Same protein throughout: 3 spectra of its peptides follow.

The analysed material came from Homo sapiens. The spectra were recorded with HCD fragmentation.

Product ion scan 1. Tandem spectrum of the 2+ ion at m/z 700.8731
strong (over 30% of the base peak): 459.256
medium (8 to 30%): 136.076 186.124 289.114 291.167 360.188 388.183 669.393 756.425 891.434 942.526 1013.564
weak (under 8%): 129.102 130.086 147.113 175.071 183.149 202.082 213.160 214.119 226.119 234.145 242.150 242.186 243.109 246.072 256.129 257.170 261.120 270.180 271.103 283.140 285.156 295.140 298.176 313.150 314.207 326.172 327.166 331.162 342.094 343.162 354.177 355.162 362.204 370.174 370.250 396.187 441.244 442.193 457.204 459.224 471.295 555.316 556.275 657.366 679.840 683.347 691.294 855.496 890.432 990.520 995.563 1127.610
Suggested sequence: SSNVASVSPIPAGSK
Confidence in the match: almost certain
Ion assignments: 459.256: y5, 756.425: y8, 669.393: y7, 1013.564: y11, 289.114: b3, 942.526: y10, 388.183: b4, 360.188: a4, 291.167: y3, 186.124: internal NV-CO, 129.102: y1-H2O, 855.496: y9, 441.244: y5-H2O, 175.071: b2, 313.150: internal PAGS, 147.113: y1, 214.119: internal NV, 261.120: a3, 226.119: internal PAG, 459.224: b5, 362.204: y4, 285.156: internal NVA, 298.176: internal SPI, 271.103: b3-H2O, 234.145: y2, 130.086: y1-NH3, 370.174: b4-H2O, 442.193: b5-NH3, 202.082: internal SN, 555.316: y6-NH3

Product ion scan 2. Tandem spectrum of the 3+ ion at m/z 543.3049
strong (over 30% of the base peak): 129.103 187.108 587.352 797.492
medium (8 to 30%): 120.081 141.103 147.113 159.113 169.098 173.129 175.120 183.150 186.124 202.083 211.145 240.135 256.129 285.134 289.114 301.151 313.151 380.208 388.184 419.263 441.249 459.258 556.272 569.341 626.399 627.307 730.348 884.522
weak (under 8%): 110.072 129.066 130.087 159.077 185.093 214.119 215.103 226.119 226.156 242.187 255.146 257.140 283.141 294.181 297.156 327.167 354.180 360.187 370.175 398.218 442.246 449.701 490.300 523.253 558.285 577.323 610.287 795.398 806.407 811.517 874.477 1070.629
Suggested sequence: VSSNVASVSPIPAGSKK
Confidence in the match: almost certain
Ion assignments: 587.352: y6, 129.103: y1-H2O, 187.108: b2, 797.492: y8, 183.150: internal PI-CO, 159.113: a2, 169.098: b2-H2O, 441.249: internal PAGSK, 884.522: y9, 202.083: internal SN, 186.124: internal NV-CO, 147.113: y1, 211.145: internal PI, 569.341: y6-H2O, 313.151: internal PAGS, 419.263: y4, 388.184: b4, 256.129: b3-H2O, 627.307: b7-H2O, 301.151: internal SNV, 289.114: internal SSN, 130.087: y1-NH3, 226.119: internal PAG, 1070.629: y11, 490.300: y5, 185.093: internal SP, 283.141: internal SNV-H2O, 214.119: internal NV, 360.187: a4, 294.181: y6++, 558.285: b6, 370.175: b4-H2O, 159.077: internal AS, 129.066: internal AG

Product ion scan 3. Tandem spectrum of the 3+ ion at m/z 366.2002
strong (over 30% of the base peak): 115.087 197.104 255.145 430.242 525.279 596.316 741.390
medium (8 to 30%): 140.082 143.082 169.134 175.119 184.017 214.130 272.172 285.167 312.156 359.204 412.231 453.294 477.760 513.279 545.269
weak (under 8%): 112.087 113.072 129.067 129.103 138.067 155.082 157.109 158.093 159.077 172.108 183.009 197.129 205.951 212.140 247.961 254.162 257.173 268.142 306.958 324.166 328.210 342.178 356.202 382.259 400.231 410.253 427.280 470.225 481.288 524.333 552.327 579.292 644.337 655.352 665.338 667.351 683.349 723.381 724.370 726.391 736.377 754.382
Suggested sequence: AAGRPVDASPR
Confidence in the match: almost certain
Ion assignments: 430.242: y4, 115.087: a2, 741.390: y7, 255.145: y2-NH3, 214.130: internal GR, 175.119: y1, 143.082: b2, 545.269: y5, 477.760: y9++, 285.167: internal AGR, 272.172: y2, 412.231: y4-H2O, 513.279: y10++, 169.134: internal PV-CO, 359.204: y3, 312.156: internal PVD, 158.093: y1-NH3, 667.351: b7, 112.087: imm. R-NH3, 197.129: internal PV, 644.337: y6, 172.108: a3, 724.370: y7-NH3, 723.381: y7-H2O, 524.333: a6, 356.202: b4, 328.210: a4, 159.077: internal AS, 410.253: internal GRPV, 254.162: y2-H2O, 342.178: y3-NH3, 157.109: y1-H2O, 470.225: internal PVDAS, 552.327: b6, 129.067: internal AG

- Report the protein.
  Cytoplasmic dynein 1 light intermediate chain 1 (DYNC1LI1, Q9Y6G9).

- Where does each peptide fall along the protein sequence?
  AAGRPVDASPR (390-400), VSSNVASVSPIPAGSKK (413-429), SSNVASVSPIPAGSK (414-428).

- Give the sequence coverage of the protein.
  5% of the sequence (28 out of 523 residues).